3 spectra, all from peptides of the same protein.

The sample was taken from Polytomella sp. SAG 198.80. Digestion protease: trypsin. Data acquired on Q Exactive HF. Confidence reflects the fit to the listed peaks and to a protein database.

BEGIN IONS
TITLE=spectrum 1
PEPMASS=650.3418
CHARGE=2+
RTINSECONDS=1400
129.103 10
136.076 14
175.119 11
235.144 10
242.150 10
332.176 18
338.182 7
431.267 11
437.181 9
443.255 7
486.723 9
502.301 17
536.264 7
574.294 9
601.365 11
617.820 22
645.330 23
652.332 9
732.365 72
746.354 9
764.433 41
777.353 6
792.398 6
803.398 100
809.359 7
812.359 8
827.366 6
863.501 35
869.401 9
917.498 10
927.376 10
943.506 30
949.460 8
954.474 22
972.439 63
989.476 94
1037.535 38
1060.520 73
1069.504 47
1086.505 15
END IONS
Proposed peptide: VYC(+71.04)VYVAVGQK (confidence 90%)
Ion assignments: 764.433 (y(7)), 1037.535 (y(9)), 863.501 (y(8)), 502.301 (y(5)), 136.076 (immonium Y), 431.267 (y(4)), 601.365 (y(6)), 129.103 (y(1)-H2O), 235.144 (a(2)), 437.181 (b(3)), 536.264 (b(4))

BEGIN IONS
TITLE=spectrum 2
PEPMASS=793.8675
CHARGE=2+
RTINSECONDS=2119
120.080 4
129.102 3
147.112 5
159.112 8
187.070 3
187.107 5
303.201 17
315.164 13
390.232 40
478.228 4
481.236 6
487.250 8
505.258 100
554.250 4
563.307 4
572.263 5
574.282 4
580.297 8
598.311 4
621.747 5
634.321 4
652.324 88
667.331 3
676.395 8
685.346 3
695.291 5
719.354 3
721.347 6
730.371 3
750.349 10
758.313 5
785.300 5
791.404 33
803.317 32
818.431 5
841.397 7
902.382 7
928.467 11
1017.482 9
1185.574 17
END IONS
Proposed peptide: SVQAGELVC(+47.98)FDSGVK (confidence 90%)
Ion assignments: 505.258 (y(5)), 652.324 (y(6)), 390.232 (y(4)), 803.317 (y(7)), 303.201 (y(3)), 315.164 (b(3)), 750.349 (y(14)++), 159.112 (a(2)), 487.250 (y(5)-H2O), 902.382 (y(8)), 187.107 (b(2)), 785.300 (y(7)-H2O), 147.112 (y(1)), 572.263 (b(6)), 634.321 (y(6)-H2O), 120.080 (immonium F), 554.250 (b(6)-H2O), 129.102 (y(1)-H2O), 667.331 (b(7)-H2O), 685.346 (b(7)), 187.070 (int(GE))

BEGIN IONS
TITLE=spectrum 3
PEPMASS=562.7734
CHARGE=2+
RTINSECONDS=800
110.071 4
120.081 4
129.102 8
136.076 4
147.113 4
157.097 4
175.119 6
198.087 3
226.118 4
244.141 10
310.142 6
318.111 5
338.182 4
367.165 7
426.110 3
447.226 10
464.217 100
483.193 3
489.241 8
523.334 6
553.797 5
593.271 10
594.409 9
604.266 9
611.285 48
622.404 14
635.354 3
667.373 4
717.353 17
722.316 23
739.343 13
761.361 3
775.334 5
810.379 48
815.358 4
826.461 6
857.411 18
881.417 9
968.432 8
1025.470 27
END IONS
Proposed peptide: VGSAAQFPGM(+31.99)K (confidence 90%)
Ion assignments: 464.217 (y(4)), 810.379 (y(7)), 611.285 (y(5)), 1025.470 (y(10)), 722.316 (y(6)-NH3), 739.343 (y(6)), 881.417 (y(8)), 129.102 (a(2)), 367.165 (y(3)), 310.142 (y(2)), 318.111 (int(PGM(+31.99))), 157.097 (b(2)), 147.113 (y(1)), 120.081 (immonium F), 226.118 (b(3)-H2O)

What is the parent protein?
ATP synthase subunit alpha (PPAR00522_LOCUS16928, A0A7S0V9Y1, Polytomella parva).

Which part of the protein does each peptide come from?
SVQAGELVCFDSGVK (102-116), VYCVYVAVGQK (255-265), VGSAAQFPGMK (430-440).

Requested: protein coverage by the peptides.
The protein has 562 residues and they cover 37 of them (7%).